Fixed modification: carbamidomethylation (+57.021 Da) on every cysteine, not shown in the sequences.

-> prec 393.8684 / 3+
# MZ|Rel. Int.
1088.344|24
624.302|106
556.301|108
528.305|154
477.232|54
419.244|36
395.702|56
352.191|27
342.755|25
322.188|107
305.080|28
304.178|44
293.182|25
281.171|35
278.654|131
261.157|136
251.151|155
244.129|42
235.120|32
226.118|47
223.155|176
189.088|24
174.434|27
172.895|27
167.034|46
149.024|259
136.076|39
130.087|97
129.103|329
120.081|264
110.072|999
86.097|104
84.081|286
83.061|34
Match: HLAPHFSENK - very high
Modified residues: none; Calculated monoisotopic mass: 1178.5833 Da; Precursor mass error: +0.1 ppm; Backbone bonds with an ion: 7 of 9; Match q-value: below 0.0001; From protein: 2-methylcitrate dehydratase (BJF96_g2547, A0A444RX95); Protein positions: 519-528; Precursor neutral mass: 1178.583 Da; Stretches of unproven order: H1-L2, N9-K10
Fragment matches: 261.157: y_2, 477.232: y_4, 624.302: y_5, 251.151: b_2, 322.188: b_3, 419.244: b_4, 556.301: b_5, 278.654: b_5²⁺, 352.191: b_6²⁺, 395.702: b_7²⁺, 129.103: y_1-H2O, 130.087: y_1-NH3, 244.129: y_2-NH3, 304.178: b_3-H2O, 223.155: a_2, 528.305: a_5, 235.120: internal-PH, 84.081: Imm-K-NH3, 86.097: Imm-L/I, 110.072: Imm-H, 120.081: Imm-F

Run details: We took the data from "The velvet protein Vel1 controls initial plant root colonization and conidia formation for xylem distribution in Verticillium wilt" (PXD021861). Species: Verticillium dahliae JR2. Experimental condition: strain: JR2; material: mycelium; medium: potato dextrose medium; time: 72 h growth; extract: GFP-Trap affinity pull-down. Enzymatic digestion was performed using trypsin. What were the spectra measured on? Q Exactive HF. Fragments with a clear isotope pattern were recalculated as singly charged ions.